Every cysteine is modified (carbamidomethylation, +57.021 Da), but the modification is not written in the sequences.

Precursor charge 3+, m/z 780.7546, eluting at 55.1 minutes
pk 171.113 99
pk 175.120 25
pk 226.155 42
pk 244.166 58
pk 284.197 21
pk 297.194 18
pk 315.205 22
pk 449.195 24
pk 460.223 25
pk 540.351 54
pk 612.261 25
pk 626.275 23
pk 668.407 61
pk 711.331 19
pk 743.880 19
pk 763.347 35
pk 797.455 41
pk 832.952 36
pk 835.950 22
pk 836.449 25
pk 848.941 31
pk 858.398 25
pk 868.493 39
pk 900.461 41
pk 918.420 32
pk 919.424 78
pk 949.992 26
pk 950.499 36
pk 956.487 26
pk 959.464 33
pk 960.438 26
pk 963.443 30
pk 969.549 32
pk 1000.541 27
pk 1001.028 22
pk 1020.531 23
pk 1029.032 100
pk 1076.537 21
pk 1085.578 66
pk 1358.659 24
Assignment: AVIGTVELAKEEMTAEGAPKAPK 0.99
PTMs: none | Formula: C102H174N26O34S | Mass error: +0.6 ppm | Matched intensity: 63% | Backbone bonds with an ion: 15 of 22 | Protein: Eukaryotic elongation factor-1 B gamma (EEF1Bgamma, D7G6C4) | Residues: 200-222 | Protein's organism: Ectocarpus siliculosus | Residues whose order the peaks leave open: A1-V2, L8-A9, E11-M13, G17-A18, P19-K20, P22-K23
Ions assigned:
pk 171.113 99 <b_2>
pk 175.120 25 <?>
pk 226.155 42 <y_2-H2O>
pk 244.166 58 <y_2>
pk 284.197 21 <b_3>
pk 297.194 18 <y_3-H2O>
pk 315.205 22 <y_3>
pk 449.195 24 <?>
pk 460.223 25 <?>
pk 540.351 54 <y_5>
pk 612.261 25 <?>
pk 626.275 23 <?>
pk 668.407 61 <y_7>
pk 711.331 19 <?>
pk 743.880 19 <y_14(2+)>
pk 763.347 35 <?>
pk 797.455 41 <y_8>
pk 832.952 36 <?>
pk 835.950 22 <y_16(2+)>
pk 836.449 25 <y_16(2+) iso1>
pk 848.941 31 <?>
pk 858.398 25 <?>
pk 868.493 39 <y_9>
pk 900.461 41 <y_17(2+)>
pk 918.420 32 <?>
pk 919.424 78 <?>
pk 949.992 26 <y_18(2+)>
pk 950.499 36 <y_18(2+) iso1>
pk 956.487 26 <?>
pk 959.464 33 <?>
pk 960.438 26 <?>
pk 963.443 30 <?>
pk 969.549 32 <y_10>
pk 1000.541 27 <y_19(2+)>
pk 1001.028 22 <?>
pk 1020.531 23 <y_20-NH3(2+)>
pk 1029.032 100 <y_20(2+)>
pk 1076.537 21 <?>
pk 1085.578 66 <y_21(2+)>
pk 1358.659 24 <y_13>

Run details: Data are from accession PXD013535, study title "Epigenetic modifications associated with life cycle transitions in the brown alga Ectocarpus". Species: Ectocarpus siliculosus. Sample details: strain: Ec32; material: histones from isolated nuclei; extract: acid-extracted histones, SDS-PAGE gel band, protease digest. Digested with trypsin. Which instrument and fragmentation? Q Exactive HF-X and HCD.